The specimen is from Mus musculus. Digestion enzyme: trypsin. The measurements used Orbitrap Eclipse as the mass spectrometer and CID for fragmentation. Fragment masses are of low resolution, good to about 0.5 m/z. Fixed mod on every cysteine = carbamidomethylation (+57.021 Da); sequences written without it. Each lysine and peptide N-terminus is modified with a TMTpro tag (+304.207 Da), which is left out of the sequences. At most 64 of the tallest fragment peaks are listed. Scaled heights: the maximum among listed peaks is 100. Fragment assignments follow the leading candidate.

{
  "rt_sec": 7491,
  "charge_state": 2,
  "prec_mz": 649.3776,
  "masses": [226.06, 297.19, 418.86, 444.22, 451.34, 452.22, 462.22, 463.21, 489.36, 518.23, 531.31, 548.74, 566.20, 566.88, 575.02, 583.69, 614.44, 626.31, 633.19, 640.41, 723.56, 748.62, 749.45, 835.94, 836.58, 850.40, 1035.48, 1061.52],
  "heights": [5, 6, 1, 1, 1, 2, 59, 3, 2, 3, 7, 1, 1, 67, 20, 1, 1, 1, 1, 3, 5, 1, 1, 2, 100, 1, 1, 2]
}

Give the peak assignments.
462.22 y(4) | 575.02 y(5) | 723.56 b(4) | 836.58 b(5) | 1061.52 b(7) | 640.41 parent-18(2+) | 463.21 y(4)+i

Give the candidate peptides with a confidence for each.
1) ALYALPQAF, probability 0.99

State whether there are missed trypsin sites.
Missed cleavages: none.

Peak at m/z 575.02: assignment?
m/z 575.02 represents y(5), namely the last 5 residues (LPQAF), charge 1+.